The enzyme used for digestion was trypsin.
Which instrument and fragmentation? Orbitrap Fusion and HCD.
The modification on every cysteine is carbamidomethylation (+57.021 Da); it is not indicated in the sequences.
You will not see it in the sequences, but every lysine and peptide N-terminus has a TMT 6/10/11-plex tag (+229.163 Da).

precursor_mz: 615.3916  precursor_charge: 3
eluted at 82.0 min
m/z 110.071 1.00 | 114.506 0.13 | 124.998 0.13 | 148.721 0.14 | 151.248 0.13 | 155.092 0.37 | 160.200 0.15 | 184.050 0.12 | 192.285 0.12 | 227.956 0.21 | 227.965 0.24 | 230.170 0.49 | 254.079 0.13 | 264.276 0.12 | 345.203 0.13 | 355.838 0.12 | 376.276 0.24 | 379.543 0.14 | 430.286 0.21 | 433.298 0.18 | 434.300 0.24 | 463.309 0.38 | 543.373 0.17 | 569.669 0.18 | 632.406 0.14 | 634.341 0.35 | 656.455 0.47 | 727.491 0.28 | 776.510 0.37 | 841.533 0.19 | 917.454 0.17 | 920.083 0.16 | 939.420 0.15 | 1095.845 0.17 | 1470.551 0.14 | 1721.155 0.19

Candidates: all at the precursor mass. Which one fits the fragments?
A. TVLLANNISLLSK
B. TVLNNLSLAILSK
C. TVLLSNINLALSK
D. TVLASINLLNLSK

A.

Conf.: 99%
Ions assigned: 230.170 whole tag, 656.455 b4, 463.309 y2, 776.510 y5, 727.491 b5, 376.276 y1, 430.286 b2, 841.533 b6, 543.373 b3